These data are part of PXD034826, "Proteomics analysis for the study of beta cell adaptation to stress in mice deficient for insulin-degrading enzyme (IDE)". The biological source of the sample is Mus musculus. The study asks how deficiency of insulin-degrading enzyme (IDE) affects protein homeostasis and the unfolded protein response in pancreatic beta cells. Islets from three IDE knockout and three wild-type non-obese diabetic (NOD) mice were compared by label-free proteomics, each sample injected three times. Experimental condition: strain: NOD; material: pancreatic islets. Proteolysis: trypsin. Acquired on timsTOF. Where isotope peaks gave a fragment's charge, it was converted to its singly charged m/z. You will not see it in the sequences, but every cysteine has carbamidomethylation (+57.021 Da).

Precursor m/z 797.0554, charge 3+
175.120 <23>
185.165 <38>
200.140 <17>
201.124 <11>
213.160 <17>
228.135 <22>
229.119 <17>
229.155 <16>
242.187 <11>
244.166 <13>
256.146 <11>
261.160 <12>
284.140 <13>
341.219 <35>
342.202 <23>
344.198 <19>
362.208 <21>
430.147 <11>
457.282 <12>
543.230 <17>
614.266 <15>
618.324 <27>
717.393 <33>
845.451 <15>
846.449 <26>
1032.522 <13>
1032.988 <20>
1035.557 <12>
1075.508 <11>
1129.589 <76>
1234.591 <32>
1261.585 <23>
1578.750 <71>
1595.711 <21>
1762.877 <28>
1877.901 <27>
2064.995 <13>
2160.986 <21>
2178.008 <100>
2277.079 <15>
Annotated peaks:
175.120: y1 +R
618.324: y5
717.393: y6 +V
845.451: y7 +Q
213.160: b2 +IV
1075.508: b11
1261.585: b12 +W
185.165: a2
Candidate: IVNGEDAIPGSWPWQVSLQDR, carrying a sodium ion in place of a proton (+21.982 Da) at an undetermined site, 40%; else none of these, 60%
Precursor neutral mass: 2388.144 Da